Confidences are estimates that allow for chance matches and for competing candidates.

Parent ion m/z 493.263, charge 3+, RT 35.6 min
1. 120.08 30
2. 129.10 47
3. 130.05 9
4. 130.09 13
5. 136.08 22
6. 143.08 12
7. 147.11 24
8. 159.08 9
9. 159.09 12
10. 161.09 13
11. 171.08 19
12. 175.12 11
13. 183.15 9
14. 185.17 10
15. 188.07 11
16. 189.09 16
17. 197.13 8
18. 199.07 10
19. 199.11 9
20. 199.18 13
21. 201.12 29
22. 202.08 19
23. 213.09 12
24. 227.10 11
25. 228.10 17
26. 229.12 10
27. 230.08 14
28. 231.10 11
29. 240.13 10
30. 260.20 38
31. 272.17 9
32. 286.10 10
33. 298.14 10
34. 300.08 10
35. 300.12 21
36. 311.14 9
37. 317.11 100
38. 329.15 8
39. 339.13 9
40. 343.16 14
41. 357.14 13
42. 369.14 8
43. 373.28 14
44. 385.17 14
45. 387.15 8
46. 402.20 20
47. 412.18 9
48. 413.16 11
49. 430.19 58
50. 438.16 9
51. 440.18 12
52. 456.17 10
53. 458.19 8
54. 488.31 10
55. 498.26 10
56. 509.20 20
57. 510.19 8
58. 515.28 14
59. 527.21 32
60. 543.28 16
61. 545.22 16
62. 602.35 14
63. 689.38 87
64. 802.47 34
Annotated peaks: 147.11 = y1 +K, 260.20 = y2 +L, 373.28 = y3 +I, 488.31 = y4 +D, 602.35 = y5 +N, 689.38 = y6 +S, 802.47 = y7 +I, 189.09 = b2 +ST, 129.10 = y1-H2O, 130.09 = y1-NH3, 171.08 = b2-H2O, 300.12 = b3-H2O, 387.15 = b4-H2O, 545.22 = b6-H2O, 161.09 = a2, 317.11 = int. SND, 343.16 = int. NDI, 430.19 = int. ISND
Possible peptides:
1. STESSAIISNDILK, probability 99%
Modifications: none
Intensity explained: 48%
Cleavages seen: 8 of 13
Specificity: one end was not made by the enzyme
Residues the ladder does not order: S1-T2, E3-I7

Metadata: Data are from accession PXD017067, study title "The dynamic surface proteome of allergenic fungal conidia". The sample: organism: Alternaria alternata; material: resting conidia. Digest: trypsin. MS/MS acquired on Q Exactive.